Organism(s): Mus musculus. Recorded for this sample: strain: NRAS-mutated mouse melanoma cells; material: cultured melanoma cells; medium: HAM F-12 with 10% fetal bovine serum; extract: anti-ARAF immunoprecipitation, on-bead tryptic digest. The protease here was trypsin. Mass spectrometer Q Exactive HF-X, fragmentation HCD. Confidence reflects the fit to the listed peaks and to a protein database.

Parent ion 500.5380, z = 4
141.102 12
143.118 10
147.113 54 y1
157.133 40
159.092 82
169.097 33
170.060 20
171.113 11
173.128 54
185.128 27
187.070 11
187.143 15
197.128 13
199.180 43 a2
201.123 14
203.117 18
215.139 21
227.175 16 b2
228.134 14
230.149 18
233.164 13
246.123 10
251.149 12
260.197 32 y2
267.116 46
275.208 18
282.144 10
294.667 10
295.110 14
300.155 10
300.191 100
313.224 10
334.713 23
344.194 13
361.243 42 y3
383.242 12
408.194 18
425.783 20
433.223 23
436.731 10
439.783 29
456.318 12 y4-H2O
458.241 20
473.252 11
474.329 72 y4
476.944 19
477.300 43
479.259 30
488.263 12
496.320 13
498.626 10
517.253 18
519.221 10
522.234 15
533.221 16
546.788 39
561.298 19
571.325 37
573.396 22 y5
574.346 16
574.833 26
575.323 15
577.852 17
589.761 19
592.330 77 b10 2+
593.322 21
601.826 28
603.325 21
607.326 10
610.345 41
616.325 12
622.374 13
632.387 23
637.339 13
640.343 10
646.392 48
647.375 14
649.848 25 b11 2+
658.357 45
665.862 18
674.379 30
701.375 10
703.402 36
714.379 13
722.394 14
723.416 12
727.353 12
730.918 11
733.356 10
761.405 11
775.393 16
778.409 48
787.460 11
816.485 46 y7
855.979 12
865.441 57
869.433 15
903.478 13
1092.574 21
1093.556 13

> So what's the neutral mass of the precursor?
1998.123 Da, from (m/z − 1.00728) × 4.

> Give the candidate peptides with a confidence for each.
1) LLKEEKEELADQVLTLK [very strong, 99%]

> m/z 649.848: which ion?
Assignment for m/z 649.848: b11 2+, i.e. the first 11 residues (LLKEEKEELAD), charge 2+.

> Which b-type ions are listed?
b2, b10 and b11.

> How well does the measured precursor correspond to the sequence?
The error is -1.0 ppm relative to the theoretical m/z of 500.5385.